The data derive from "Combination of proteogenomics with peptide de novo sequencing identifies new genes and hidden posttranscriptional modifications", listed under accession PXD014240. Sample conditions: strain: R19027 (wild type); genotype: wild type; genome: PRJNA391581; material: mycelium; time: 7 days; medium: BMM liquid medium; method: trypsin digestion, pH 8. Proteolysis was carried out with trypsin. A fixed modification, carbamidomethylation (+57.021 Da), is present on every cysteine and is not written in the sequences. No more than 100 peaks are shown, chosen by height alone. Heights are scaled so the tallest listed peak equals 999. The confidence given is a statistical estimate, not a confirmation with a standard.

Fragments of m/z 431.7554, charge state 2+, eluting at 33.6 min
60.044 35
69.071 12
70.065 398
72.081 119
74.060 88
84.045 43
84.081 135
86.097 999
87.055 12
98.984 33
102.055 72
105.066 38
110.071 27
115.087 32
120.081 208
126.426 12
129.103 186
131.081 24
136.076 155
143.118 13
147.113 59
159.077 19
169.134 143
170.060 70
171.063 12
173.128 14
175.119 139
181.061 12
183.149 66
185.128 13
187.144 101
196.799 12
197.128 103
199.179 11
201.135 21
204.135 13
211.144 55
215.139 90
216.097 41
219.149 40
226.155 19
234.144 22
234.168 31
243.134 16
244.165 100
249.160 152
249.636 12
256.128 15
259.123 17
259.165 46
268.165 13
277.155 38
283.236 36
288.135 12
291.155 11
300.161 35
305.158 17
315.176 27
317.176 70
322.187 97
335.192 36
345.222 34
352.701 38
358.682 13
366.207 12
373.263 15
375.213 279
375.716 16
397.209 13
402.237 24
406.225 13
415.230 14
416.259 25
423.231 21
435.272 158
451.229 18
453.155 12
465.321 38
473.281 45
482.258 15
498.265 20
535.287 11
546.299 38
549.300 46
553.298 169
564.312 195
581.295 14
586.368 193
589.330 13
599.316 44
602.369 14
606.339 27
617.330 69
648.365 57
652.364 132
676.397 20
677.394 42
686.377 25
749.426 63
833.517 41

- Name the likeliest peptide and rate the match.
  LPVAFTSK (confident, 99%)

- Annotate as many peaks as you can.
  {"147.113": "y(1) +K", "234.144": "y(2) +S", "335.192": "y(3) +T", "482.258": "y(4) +F", "553.298": "y(5) +A", "277.155": "y(5)^2", "652.364": "y(6) +V", "749.426": "y(7) +P", "375.213": "y(7)^2", "211.144": "b(2) +LP", "129.103": "y(1)-H2O", "535.287": "y(5)-H2O", "366.207": "y(7)-H2O^2", "183.149": "a(2)", "169.134": "internal PV-CO", "197.128": "internal PV", "268.165": "internal PVA", "60.044": "Imm-S", "70.065": "Imm-P", "72.081": "Imm-V", "74.060": "Imm-T", "84.081": "Imm-K-NH3", "86.097": "Imm-L/I", "120.081": "Imm-F", "375.716": "y(7)^2 13C"}
Apparently also in the isolation window: KSQATTLEIFR (3+, m/z 431.91): y(1) 175.119, y(2) 322.187, b(4) 415.230, y(3) 435.272, y(4) 564.312, y(5) 677.394